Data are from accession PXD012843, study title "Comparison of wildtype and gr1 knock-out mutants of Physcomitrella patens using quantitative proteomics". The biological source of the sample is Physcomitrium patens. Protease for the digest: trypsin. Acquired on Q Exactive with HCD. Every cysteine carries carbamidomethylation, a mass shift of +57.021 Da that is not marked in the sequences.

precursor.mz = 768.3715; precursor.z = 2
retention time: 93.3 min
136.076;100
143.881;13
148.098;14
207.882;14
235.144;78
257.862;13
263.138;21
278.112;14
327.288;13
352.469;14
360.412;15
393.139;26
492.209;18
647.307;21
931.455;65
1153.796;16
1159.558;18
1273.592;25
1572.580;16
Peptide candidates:
#1 VYNDLGNIEQNEK - probable, 90%
Modifications: none
Elemental formula: C65H102N18O25
Mass error: +1.4 ppm
Backbone bonds with an ion: 5 of 12
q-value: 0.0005
Cleavage: one end was not made by the enzyme
Stretches of unproven order: V1-Y2, G6-I8, E9-K13
Fragment annotation:
647.307	y5
931.455	y8
1159.558	y10
1273.592	y11
263.138	b2
492.209	b4
235.144	a2
278.112	internal YN
393.139	internal YND
136.076	immonium Y